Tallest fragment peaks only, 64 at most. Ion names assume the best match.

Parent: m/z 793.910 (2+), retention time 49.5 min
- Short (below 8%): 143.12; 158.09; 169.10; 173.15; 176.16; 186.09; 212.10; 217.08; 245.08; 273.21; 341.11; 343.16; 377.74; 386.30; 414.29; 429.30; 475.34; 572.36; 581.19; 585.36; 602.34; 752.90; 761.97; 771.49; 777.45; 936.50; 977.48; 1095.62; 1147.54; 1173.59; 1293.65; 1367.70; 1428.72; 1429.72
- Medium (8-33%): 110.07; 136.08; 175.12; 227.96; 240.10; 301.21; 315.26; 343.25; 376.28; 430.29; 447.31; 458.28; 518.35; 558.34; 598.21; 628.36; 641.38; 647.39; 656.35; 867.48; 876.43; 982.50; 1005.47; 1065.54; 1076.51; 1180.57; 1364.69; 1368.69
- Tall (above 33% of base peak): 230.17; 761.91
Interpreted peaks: [(376.28, "y1+ +K(+229.16)"), (447.31, "y2+ +A"), (518.35, "y3+ +A"), (647.39, "y4+ +E"), (867.48, "y6+ +GY"), (982.50, "y7+ +D"), (343.25, "b1+ +(+229.16)-I"), (458.28, "b2+ +D"), (429.30, "y2-H2O+"), (1065.54, "y8-CH4SO+"), (1180.57, "y9-CH4SO+"), (656.35, "b4-CH4SO+"), (876.43, "b6-CH4SO+"), (1005.47, "b7-CH4SO+"), (1076.51, "b8-CH4SO+"), (315.26, "a1+"), (430.29, "a2+"), (761.91, "parent-CH4SO++"), (136.08, "immonium Y"), (230.17, "tag ion")]
Suggested sequence: (+229.16)-IDM(+15.99)DGYEAAK(+229.16)
Match probability: 0.99
Mods: a TMT 6/10/11-plex tag on the N-terminus, oxidation on M3 and a TMT 6/10/11-plex tag on K10 | Formula: C63[13C]8H113N13[15N]2O23S | Bonds covered: 8 of 9 | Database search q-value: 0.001 | Residues the ladder does not order: G5-Y6

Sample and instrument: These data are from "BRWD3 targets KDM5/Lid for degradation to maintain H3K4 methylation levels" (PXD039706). This one is from Drosophila melanogaster. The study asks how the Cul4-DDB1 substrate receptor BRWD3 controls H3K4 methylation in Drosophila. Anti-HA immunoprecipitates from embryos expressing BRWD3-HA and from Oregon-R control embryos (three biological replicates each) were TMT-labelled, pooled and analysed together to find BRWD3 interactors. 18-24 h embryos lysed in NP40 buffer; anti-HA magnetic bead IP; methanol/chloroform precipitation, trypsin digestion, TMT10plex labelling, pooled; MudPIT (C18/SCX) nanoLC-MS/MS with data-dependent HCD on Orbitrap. The sample was digested using trypsin. MS/MS on Orbitrap Fusion, fragmentation by HCD.